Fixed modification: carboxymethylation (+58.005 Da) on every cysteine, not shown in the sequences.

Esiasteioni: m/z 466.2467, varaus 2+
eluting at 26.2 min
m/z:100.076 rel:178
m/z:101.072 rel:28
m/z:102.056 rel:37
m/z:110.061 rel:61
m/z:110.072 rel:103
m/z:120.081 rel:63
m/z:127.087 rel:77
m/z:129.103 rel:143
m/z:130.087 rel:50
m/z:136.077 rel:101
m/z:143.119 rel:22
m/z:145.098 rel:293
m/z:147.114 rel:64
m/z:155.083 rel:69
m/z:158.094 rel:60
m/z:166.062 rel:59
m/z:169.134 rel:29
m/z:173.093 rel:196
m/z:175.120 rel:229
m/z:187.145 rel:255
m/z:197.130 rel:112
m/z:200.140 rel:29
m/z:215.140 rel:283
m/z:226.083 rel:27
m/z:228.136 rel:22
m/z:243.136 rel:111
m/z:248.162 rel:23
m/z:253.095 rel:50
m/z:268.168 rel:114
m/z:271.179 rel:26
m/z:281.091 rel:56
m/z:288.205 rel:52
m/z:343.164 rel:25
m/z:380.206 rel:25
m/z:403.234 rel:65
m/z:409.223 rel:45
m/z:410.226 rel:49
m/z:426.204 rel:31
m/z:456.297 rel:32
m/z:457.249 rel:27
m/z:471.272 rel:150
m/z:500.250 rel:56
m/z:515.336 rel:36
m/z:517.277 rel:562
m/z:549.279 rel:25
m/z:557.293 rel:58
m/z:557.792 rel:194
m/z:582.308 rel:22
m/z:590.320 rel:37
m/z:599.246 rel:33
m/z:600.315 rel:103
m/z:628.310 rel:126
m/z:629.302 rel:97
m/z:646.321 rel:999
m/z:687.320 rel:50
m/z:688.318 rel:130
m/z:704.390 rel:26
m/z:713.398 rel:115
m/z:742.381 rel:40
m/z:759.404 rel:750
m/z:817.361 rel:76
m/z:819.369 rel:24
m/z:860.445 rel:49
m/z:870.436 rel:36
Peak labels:
m/z 175.120: y(1) +R
m/z 288.205: y(2) +L
m/z 403.234: y(3) +S[Formyl]
m/z 517.277: y(4) +N
m/z 646.321: y(5) +E
m/z 759.404: y(6) +L
m/z 380.206: y(6)^2
m/z 860.445: y(7) +T
m/z 173.093: b(2) +AT
m/z 158.094: y(1)-NH3
m/z 271.179: y(2)-NH3
m/z 500.250: y(4)-NH3
m/z 628.310: y(5)-H2O
m/z 742.381: y(6)-NH3
m/z 155.083: b(2)-H2O
m/z 268.168: b(3)-H2O
m/z 145.098: a(2)
m/z 187.145: int(TL-CO)
m/z 197.130: int(TL-H2O)
m/z 215.140: int(TL)
m/z 243.136: int(LE)
m/z 343.164: int(NS[Formyl]L)
m/z 102.056: immonium E
Proposed peptides:
#1 ATLENS[Formyl]LR	90%
Chemical formula: C38H66N12O15; Calculated monoisotopic mass: 930.4771 Da; Mass error: +1.9 ppm; Bonds covered: 7 of 7; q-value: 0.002; Source protein: Keratin 18 (KRT18, A0A5G2RBD3); Taxon: Sus scrofa; Precursor neutral mass: 930.479 Da

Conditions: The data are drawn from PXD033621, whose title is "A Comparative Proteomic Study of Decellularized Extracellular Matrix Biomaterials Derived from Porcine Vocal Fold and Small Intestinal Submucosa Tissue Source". Taxon: Sus scrofa. Sample details: material: vocal fold; treatment: decellularized. Digestion was done with trypsin. Note that the instrument was Orbitrap Fusion.